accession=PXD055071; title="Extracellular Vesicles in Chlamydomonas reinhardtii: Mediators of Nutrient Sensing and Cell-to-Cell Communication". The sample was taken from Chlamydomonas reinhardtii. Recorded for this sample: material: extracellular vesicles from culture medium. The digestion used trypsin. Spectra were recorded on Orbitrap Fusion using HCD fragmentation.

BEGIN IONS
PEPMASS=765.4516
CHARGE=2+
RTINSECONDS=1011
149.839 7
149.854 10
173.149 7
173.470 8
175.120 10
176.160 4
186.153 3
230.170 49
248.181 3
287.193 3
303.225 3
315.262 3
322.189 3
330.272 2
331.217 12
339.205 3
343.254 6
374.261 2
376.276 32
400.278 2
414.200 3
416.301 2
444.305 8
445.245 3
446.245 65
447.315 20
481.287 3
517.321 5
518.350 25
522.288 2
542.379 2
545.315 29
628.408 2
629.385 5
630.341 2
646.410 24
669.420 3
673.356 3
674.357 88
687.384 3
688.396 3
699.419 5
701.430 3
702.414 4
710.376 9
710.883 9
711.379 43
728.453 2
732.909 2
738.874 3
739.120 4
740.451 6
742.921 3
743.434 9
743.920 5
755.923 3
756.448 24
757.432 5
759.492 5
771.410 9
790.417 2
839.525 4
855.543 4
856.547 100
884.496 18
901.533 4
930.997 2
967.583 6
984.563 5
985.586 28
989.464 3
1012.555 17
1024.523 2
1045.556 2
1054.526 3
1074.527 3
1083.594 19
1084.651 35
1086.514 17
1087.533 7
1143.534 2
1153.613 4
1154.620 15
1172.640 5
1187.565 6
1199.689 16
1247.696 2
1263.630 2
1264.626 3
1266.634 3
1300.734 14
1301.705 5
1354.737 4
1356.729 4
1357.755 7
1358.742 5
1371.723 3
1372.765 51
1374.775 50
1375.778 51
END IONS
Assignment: [+229.1629]-TDVEPIQAAK[+229.1629], probability 0.99
Mods: a TMT 6/10/11-plex tag on the N-terminus and a TMT 6/10/11-plex tag on K10; Calculated monoisotopic mass: 1528.8867 Da; Intensity explained: 57%; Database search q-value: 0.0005; Order taken from the database: none
Fragment annotation:
ion	m/z
tag ion	230.170
a1	303.225
b1	331.217
PIQ internal	339.205
y1	376.276
b2	446.245
y2	447.315
a3	517.321
y3	518.350
b3	545.315
y4-17	629.385
y4	646.410
b4	674.357
precursor-18^2	756.448
y5	759.492
b5	771.410
y6-17	839.525
y6	856.547
b6	884.496
y7-18	967.583
a7	984.563
y7	985.586
b7	1012.555
b8	1083.594
y8	1084.651
b9	1154.620
y9	1199.689